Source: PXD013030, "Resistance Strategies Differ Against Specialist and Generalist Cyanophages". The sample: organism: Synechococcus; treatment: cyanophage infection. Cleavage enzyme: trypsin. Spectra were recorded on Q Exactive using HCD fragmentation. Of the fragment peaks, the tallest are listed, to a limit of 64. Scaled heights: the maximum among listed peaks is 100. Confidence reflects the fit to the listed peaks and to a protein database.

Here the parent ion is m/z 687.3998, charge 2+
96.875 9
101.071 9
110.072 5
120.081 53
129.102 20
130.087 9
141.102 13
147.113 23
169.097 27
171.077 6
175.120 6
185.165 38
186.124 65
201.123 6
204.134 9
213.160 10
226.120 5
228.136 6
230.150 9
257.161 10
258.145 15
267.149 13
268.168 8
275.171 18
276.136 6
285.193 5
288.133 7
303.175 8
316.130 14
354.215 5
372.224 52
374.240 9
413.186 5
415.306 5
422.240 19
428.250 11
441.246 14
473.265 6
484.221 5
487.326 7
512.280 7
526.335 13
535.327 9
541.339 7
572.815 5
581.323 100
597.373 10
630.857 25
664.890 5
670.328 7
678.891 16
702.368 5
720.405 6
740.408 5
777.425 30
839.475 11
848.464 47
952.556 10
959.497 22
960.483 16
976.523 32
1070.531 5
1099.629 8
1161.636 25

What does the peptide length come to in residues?
The peptide has 12 residues.

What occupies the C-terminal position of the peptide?
K (lysine).

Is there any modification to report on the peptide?
Yes. Modification(s): carbamidomethylation on K3.

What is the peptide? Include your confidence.
IVK(cam)QAGGQLFQK (highly likely, 90%)

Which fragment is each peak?
147.113 y(1)
275.171 y(2)
422.240 y(3)
535.327 y(4)
720.405 y(6)
777.425 y(7)
848.464 y(8)
976.523 y(9)
1161.636 y(10)
581.323 y(10)++
630.857 y(11)++
213.160 b(2)
526.335 b(4)
597.373 b(5)
839.475 b(8)
952.556 b(9)
1099.629 b(10)
129.102 y(1)-H2O
130.087 y(1)-NH3
257.161 y(2)-H2O
258.145 y(2)-NH3
959.497 y(9)-NH3
572.815 y(10)-NH3++
185.165 a(2)
678.891 parent-NH3++
276.136 int FQ
285.193 int VK(cam)
101.071 immonium Q
120.081 immonium F

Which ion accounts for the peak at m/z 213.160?
Assignment for m/z 213.160: b(2), i.e. the first 2 residues (IV), charge 1+.

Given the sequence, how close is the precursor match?
The expected m/z is 687.3986, making the error +1.7 ppm.

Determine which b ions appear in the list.
b2, b4, b5, b8, b9 and b10.

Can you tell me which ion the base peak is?
Ion: y(10)++. m/z: 581.323. Corresponds to the last 10 residues (KQAGGQLFQK), charge 2+.